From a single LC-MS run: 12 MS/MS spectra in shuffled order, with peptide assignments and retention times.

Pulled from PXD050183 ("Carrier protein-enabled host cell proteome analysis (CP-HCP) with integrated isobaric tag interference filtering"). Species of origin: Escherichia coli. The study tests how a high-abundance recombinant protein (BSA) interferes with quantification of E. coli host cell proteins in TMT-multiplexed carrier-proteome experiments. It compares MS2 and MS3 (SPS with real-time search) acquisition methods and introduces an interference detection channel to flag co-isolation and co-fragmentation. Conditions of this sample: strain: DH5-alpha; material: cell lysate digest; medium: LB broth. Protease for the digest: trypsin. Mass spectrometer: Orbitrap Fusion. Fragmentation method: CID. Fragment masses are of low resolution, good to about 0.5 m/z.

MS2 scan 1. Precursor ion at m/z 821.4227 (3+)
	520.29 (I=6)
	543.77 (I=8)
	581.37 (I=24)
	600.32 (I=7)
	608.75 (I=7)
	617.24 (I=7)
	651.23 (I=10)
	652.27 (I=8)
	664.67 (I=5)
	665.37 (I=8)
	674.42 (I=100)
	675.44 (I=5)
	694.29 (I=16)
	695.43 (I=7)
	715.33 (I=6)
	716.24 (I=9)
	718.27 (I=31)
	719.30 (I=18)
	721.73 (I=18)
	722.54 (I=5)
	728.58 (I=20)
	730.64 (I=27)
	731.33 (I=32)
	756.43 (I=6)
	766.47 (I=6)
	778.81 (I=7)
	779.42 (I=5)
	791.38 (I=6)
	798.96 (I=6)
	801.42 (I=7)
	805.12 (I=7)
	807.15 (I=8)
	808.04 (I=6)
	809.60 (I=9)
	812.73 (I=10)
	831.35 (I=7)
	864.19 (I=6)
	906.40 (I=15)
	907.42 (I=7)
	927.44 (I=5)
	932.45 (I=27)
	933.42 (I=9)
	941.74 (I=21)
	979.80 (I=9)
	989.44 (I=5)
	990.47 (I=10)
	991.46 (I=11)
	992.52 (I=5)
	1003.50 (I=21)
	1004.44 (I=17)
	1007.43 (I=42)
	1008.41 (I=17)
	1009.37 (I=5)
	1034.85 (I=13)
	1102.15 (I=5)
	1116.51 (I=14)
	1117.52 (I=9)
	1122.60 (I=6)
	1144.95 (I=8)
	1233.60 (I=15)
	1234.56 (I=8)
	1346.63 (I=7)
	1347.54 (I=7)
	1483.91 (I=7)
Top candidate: (+229.16)-FESTPDTPEIIATIHGEGYR (confidence 99%)
Peak assignments: b7 at 1007.43, y6 at 718.27, b11^2 at 730.64, y8 at 932.45, y5 at 581.37, b15^2 at 941.74, y9 at 1003.50, y13^2 at 728.58, y6 isotope at 719.30, b7 isotope at 1008.41, y9 isotope at 1004.44, b4 at 694.29, b6 at 906.40, b9 at 1233.60, y10 at 1116.51, b7-NH3 at 990.47, y10 isotope at 1117.52, y8 isotope at 933.42, b9 isotope at 1234.56, b4 isotope at 695.43, b10 isotope at 1347.54, y7 at 831.35, b6 isotope at 907.42, b10 at 1346.63, y14^2 at 778.81, b5 at 791.38, b7-H2O at 989.44
RT: 67.8 min

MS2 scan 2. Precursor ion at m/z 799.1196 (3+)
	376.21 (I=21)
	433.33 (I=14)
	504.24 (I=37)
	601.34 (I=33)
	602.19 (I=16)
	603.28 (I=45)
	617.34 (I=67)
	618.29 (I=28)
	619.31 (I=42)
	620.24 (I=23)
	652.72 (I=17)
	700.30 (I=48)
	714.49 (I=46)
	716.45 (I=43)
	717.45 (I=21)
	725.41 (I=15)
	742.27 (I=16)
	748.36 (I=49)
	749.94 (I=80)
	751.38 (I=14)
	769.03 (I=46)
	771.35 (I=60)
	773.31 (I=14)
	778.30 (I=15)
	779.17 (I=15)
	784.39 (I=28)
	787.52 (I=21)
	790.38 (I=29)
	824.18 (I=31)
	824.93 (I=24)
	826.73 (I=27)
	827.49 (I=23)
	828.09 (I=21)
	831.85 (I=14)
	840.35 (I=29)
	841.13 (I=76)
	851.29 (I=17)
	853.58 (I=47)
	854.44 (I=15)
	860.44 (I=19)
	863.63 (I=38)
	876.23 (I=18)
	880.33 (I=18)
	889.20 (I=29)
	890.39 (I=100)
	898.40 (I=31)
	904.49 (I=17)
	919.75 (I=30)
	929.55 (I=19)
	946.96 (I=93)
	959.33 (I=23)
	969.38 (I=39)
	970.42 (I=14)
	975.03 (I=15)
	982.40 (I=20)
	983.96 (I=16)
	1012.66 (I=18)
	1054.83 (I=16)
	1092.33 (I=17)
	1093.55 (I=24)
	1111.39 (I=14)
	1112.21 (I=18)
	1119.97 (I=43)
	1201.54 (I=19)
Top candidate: (+229.16)-NSAVFPGGQGGPLMHVIAGK(+229.16) (confidence 99%)
Peak assignments: b16^2 at 890.39, b17^2 at 946.96, y4 at 617.34, b5 at 748.36, y6 at 853.58, y5 at 716.45, y3 at 504.24, b4 or b11^2 at 601.34, y16^2 at 898.40, y15^2 at 824.18, b15^2 at 840.35, y4 isotope at 618.29, b8 at 959.33, y1 at 376.21, y5 isotope at 717.45, b11 at 1201.54, y6 isotope at 854.44, y2 at 433.33
RT: 85.3 min

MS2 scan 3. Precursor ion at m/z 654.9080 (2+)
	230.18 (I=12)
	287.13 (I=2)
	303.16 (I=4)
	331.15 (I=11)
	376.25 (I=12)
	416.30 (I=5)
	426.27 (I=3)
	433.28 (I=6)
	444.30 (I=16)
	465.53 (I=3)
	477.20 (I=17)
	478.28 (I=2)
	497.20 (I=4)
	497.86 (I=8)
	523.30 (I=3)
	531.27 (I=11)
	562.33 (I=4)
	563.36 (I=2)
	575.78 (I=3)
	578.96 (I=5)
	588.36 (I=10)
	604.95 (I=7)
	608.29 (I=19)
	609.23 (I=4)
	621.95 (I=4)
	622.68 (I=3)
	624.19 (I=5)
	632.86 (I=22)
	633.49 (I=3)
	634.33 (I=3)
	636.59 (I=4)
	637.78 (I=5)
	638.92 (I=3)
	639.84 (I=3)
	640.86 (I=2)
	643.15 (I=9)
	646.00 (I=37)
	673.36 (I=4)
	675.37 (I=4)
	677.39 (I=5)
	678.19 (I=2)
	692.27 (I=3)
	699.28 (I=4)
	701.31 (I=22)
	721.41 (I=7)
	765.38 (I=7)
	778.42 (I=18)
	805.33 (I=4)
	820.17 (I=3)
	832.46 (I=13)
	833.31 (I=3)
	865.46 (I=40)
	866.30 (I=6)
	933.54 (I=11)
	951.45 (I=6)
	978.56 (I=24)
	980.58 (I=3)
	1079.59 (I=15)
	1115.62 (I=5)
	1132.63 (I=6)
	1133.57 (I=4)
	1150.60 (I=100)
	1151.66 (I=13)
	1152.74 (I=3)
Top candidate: (+229.16)-TISGLMTK(+229.16) (confidence 99%)
Peak assignments: y6 at 865.46, p-H2O^2 at 646.00, y7 at 978.56, b5 at 701.31, y3 at 608.29, y5 at 778.42, y2 at 477.20, b2 at 444.30, b6 at 832.46, y1 at 376.25, b3 at 531.27, b1 at 331.15, b7 at 933.54, b4 at 588.36, y4 at 721.41, y6^2 at 433.28, y6 isotope at 866.30, a2 at 416.30, a1 at 303.16, y3 isotope at 609.23, b2-H2O at 426.27, b6 isotope at 833.31, y2 isotope at 478.28
RT: 27.3 min

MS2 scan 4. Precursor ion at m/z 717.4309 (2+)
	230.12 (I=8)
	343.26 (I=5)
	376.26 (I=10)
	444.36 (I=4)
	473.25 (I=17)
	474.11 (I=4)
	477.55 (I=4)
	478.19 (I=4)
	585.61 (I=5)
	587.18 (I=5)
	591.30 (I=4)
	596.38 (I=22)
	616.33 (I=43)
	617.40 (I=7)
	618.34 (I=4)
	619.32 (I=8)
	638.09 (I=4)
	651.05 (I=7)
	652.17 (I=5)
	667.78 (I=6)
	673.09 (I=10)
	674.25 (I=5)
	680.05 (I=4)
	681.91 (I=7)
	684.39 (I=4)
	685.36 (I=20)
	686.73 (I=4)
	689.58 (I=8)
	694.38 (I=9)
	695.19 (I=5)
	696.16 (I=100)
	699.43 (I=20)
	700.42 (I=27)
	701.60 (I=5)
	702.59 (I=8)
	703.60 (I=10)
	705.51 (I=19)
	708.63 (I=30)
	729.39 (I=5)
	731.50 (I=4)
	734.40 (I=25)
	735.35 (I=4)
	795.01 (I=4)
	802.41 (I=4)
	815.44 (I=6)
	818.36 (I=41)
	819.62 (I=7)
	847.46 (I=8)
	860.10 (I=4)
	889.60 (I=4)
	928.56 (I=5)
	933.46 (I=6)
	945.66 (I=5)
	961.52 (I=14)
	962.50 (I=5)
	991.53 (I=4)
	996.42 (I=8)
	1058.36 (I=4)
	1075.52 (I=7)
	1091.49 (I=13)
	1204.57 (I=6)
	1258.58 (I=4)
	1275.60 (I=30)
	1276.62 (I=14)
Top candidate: (+229.16)-EFIDLNPK(+229.16) (confidence 99%)
Peak assignments: p-H2O^2 at 708.63, y4 at 700.42, b4 at 734.40, y2 at 473.25, b6 at 961.52, y1 at 376.26, b5 at 847.46, b3 at 619.32, y7 at 1075.52, y5 at 815.44, y4 isotope at 701.60, y6 at 928.56, b6 isotope at 962.50, a3 at 591.30, y2 isotope at 474.11, b4 isotope at 735.35, a2 at 478.19
RT: 44.2 min

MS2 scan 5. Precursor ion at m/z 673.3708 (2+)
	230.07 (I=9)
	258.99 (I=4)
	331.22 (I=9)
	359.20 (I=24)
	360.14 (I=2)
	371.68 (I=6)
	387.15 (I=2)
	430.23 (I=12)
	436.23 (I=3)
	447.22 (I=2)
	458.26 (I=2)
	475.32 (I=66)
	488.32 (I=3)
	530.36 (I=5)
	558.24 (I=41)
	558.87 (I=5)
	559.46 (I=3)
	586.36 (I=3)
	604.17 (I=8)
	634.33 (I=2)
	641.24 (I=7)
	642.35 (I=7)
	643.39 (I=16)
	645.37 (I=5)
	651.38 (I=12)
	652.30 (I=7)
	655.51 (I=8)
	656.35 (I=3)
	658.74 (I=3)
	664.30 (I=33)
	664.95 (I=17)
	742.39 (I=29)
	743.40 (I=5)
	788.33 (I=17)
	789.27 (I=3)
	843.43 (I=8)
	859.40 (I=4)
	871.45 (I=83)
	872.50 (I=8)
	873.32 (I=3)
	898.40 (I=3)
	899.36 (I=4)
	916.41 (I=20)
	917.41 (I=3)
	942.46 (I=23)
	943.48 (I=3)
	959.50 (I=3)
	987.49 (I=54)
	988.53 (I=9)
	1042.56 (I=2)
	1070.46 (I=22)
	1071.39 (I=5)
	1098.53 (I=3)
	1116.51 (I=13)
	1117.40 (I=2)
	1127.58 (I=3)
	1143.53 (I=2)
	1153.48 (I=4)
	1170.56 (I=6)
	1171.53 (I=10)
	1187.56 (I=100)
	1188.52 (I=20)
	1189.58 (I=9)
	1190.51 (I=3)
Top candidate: (+229.16)-EAQLAEAQTR (confidence 99%)
Peak assignments: b6 at 871.45, y4 at 475.32, y9 at 987.49, b3 at 558.24, p-H2O^2 at 664.30, b5 at 742.39, b1 at 359.20, b7 at 942.46, b8 at 1070.46, y8 at 916.41, y7 at 788.33, a4 at 643.39, b2 at 430.23, b9 at 1171.53, y9 isotope at 988.53, a1 at 331.22, b6 isotope at 872.50, y5 at 604.17, a6 at 843.43, b5 isotope at 743.40, a3 at 530.36, b8 isotope at 1071.39, b9-H2O at 1153.48, y8-NH3 at 899.36, y7 isotope at 789.27, b7 isotope at 943.48, y8-H2O at 898.40, y8 isotope at 917.41, b1 isotope at 360.14, a9 at 1143.53, y3-NH3 at 387.15, y4-NH3 at 458.26, a8 at 1042.56
RT: 12.8 min

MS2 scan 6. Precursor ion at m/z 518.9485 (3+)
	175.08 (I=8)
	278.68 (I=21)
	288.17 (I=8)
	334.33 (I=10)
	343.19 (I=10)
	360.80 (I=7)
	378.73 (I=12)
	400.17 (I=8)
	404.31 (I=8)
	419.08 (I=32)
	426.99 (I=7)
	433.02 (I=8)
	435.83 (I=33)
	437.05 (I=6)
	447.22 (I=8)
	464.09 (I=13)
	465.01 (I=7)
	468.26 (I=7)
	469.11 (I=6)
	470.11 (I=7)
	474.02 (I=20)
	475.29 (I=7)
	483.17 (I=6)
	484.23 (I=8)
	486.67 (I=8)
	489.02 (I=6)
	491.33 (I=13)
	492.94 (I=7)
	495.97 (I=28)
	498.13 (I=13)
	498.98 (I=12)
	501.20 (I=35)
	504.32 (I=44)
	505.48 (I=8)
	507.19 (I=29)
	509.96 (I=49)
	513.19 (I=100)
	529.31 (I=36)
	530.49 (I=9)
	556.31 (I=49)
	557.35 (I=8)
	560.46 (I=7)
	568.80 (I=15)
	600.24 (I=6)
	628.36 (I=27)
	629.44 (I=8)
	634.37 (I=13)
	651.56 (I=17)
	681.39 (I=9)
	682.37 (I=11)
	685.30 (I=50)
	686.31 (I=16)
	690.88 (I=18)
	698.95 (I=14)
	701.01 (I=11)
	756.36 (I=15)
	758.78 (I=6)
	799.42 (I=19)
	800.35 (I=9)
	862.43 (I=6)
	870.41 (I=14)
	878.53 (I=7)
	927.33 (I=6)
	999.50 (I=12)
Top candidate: (+229.16)-LGEVGNAEHMLR (confidence 99%)
Peak assignments: p-H2O^3 at 513.19, y5 at 685.30, y4 at 556.31, b3 at 529.31, a3 at 501.20, y7^2 or b7^2 at 435.83, y3 at 419.08, b4 at 628.36, y4^2 at 278.68, b6 at 799.42, b11^2 at 690.88, y5 isotope at 686.31, b9^2 at 568.80, y6 at 756.36, y7 or b7 at 870.41, b8-H2O^2 at 491.33, y8^2 at 464.09, b10^2 at 634.37, y6^2 at 378.73, b8 at 999.50, b1 at 343.19, b6 isotope at 800.35, b3 isotope at 530.49, y2 at 288.17, y1 at 175.08, y4 isotope at 557.35, b4 isotope at 629.44, y8 at 927.33
RT: 18.9 min

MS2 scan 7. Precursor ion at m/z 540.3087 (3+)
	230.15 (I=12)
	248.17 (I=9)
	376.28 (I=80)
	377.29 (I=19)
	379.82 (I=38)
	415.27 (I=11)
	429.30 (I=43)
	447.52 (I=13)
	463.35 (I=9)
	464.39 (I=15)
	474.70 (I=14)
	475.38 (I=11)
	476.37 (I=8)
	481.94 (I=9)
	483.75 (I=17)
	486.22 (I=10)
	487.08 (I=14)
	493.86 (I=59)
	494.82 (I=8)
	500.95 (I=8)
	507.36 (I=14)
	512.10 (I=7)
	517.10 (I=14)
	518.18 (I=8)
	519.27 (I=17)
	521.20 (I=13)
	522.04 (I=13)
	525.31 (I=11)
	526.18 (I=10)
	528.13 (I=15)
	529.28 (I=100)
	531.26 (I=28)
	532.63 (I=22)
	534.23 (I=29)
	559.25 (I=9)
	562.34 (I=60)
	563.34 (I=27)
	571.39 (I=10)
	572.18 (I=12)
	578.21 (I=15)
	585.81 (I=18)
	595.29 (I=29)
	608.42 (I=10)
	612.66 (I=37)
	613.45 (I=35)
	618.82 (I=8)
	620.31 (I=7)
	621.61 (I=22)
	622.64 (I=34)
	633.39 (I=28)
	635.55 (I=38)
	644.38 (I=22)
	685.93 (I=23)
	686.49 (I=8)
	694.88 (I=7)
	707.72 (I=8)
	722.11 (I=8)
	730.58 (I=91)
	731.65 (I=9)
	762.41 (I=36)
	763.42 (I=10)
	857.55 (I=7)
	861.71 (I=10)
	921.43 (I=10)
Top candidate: (+229.16)-IDHYVEAWK(+229.16) (confidence 99%)
Peak assignments: b7^2 at 529.28, y1 at 376.28, y2 at 562.34, b6^2 at 493.86, b5^2 at 429.30, b4^2 at 379.82, y4 at 762.41, b8^2 at 622.64, b3 at 595.29, y3 at 633.39, y2 isotope at 563.34, y1 isotope at 377.29, y4 isotope at 763.42, b5 at 857.55
RT: 35.7 min

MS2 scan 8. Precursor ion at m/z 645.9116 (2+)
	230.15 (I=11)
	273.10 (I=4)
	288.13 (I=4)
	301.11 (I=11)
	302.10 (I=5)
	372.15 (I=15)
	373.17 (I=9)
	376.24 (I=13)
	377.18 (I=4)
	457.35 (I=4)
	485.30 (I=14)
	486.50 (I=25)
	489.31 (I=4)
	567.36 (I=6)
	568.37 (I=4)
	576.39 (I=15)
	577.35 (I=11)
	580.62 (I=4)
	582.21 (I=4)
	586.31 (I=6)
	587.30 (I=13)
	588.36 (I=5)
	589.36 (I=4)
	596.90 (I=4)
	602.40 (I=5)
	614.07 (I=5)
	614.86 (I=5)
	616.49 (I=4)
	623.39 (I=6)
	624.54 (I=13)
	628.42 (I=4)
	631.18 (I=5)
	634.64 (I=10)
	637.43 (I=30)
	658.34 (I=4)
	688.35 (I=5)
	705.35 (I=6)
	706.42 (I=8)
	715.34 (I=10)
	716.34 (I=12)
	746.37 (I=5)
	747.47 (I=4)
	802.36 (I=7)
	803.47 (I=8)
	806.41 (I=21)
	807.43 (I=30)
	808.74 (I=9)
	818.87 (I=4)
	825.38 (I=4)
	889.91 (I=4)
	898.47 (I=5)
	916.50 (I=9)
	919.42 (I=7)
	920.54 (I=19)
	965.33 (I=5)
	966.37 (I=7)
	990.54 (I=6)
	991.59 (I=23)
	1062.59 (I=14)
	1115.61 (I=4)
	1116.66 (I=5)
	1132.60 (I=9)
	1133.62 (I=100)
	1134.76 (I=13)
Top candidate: (+229.16)-AAITESLK(+229.16) (confidence 99%)
Peak assignments: y5 at 806.41, y3 at 576.39, b2 at 372.15, b3 at 485.30, y1 at 376.24, b1 at 301.11, b5 at 715.34, y6 at 919.42, b6 at 802.36, b4 at 586.31, y4 at 705.35, y7 at 990.54, y4-NH3 at 688.35, a1 at 273.10, y1 isotope at 377.18, y2 at 489.31, a3 at 457.35
RT: 19.0 min

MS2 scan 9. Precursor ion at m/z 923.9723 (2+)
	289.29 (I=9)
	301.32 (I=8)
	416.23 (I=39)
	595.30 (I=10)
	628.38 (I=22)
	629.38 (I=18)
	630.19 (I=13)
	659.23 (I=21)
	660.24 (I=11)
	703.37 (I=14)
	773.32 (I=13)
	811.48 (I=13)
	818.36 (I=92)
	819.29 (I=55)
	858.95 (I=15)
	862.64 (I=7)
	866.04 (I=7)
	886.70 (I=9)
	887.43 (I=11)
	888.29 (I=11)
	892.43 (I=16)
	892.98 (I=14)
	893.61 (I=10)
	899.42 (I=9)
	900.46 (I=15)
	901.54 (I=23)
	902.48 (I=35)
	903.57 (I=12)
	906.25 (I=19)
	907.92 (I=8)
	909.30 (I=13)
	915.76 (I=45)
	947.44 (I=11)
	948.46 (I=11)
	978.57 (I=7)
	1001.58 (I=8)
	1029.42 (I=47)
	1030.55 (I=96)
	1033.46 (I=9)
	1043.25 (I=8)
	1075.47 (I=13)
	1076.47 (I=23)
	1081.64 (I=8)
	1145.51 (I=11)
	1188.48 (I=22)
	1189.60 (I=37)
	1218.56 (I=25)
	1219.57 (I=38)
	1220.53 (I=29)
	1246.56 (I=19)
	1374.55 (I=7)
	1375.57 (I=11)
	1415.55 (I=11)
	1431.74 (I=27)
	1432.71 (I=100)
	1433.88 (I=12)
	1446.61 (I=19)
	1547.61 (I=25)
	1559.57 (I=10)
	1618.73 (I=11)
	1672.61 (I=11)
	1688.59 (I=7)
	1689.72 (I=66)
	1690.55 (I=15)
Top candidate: (+229.16)-ADWTDEQIWALNR (confidence 99%)
Peak assignments: b5 at 818.36, b5 isotope at 819.29, y8 at 1029.42, p-NH3^2 at 915.76, b2 at 416.23, y11 at 1431.74, b8 at 1188.48, y5 at 659.23, y7 at 900.46, b4 at 703.37, b7 at 1075.47, b6 at 947.44, b12 at 1672.61, y5 isotope at 660.24, y2 at 289.29, b1 at 301.32, b9 at 1374.55
RT: 73.5 min

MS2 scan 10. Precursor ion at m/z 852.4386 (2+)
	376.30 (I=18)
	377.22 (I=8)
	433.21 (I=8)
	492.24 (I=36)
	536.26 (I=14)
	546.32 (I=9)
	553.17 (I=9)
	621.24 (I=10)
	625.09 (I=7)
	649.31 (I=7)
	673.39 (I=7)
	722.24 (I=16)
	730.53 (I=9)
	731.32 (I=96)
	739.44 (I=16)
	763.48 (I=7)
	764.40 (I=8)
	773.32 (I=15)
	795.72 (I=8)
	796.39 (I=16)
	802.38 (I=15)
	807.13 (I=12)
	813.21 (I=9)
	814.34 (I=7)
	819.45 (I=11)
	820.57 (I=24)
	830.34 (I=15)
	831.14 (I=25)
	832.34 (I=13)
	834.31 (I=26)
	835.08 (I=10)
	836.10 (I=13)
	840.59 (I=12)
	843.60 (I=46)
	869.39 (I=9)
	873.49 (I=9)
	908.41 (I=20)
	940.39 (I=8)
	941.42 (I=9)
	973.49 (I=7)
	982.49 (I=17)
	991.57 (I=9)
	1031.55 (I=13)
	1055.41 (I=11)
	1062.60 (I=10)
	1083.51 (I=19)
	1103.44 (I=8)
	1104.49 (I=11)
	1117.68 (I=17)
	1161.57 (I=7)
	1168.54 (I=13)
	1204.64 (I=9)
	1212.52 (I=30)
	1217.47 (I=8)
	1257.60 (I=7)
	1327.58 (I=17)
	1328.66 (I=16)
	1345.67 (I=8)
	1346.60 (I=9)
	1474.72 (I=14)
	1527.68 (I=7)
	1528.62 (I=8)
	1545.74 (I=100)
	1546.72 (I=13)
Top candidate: (+229.16)-FDETGEFLC(+57.02)K(+229.16) (confidence 99%)
Peak assignments: p-H2O^2 at 843.60, b2 at 492.24, y8 at 1212.52, b6 at 908.41, y7 at 1083.51, y1 at 376.30, y6 at 982.49, y9 at 1327.58, y4 at 796.39, b4 at 722.24, y2 at 536.26, b8 at 1168.54, b7 at 1055.41, b3 at 621.24, b1 at 377.22, y3 at 649.31
RT: 50.4 min

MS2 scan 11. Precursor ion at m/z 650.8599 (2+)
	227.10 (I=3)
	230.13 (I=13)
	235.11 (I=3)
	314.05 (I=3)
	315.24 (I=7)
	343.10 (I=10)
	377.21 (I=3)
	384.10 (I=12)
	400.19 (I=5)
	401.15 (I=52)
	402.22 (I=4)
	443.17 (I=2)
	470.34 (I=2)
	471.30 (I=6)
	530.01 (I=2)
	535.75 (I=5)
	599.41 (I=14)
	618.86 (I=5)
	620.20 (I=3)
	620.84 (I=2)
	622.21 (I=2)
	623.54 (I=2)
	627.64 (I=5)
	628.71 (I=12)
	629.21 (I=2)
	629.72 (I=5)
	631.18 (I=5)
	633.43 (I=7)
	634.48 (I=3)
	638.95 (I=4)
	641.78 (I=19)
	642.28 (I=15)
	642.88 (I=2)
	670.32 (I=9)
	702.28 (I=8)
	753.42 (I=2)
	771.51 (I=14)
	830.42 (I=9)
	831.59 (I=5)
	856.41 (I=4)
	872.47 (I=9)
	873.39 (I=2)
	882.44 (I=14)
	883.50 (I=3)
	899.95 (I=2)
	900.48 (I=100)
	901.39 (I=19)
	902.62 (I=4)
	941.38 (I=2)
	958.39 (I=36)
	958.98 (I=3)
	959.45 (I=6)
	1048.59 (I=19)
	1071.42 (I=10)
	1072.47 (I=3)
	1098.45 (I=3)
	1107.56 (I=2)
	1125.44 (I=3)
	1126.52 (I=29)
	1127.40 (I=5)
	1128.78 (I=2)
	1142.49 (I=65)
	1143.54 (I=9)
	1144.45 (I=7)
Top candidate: (+229.16)-LGAQATEPER (confidence 99%)
Peak assignments: b7 at 900.48, y3 at 401.15, y9 at 958.39, b9 at 1126.52, p-H2O^2 at 641.78, y8 at 901.39, b4 at 599.41, b7-H2O at 882.44, b6 at 771.51, y3-NH3 at 384.10, b1 at 343.10, a7 at 872.47, b5 at 670.32, y7 at 830.42, y6 at 702.28, a1 at 315.24, b3 at 471.30, y7 isotope at 831.59, b2 at 400.19, y5 at 631.18, b9 isotope at 1127.40, y3 isotope at 402.22, b6-H2O at 753.42, a3 at 443.17, y9-NH3 at 941.38
RT: 15.3 min

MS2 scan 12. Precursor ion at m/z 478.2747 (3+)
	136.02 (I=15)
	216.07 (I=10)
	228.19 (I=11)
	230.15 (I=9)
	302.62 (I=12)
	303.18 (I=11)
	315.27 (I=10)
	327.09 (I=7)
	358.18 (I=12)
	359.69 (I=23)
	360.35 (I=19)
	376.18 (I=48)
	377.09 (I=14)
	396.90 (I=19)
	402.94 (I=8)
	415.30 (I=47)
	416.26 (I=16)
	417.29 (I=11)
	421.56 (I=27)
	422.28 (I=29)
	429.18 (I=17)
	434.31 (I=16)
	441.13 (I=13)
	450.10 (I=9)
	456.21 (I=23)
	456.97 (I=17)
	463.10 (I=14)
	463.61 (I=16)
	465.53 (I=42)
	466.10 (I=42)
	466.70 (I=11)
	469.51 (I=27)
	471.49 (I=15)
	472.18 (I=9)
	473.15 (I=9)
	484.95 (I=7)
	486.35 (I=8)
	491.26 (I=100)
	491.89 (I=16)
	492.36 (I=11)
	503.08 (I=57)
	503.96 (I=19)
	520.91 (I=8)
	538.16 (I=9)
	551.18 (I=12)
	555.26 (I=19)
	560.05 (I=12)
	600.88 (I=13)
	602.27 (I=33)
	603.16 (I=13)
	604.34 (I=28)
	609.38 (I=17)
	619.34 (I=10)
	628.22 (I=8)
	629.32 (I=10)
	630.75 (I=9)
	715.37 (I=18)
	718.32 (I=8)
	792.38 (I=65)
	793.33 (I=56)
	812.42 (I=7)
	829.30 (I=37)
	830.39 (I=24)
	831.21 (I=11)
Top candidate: SQVGMVLNLDK(+229.16) (confidence 99%)
Peak assignments: y2 at 491.26, b5 at 503.08, y1 at 376.18, b8^2 at 415.30, y6^2 at 465.53, b8 at 829.30, b6 at 602.27, y3 at 604.34, b8 isotope at 830.39, y4^2 at 359.69, b5 isotope at 503.96, b7 at 715.37, y9^2 at 609.38, y1 isotope at 377.09, b6 isotope at 603.16, b7^2 or y1-H2O at 358.18, y8^2 at 560.05, y3^2 at 302.62, b2 at 216.07, y4 at 718.32, b8-NH3 at 812.42
RT: 37.1 min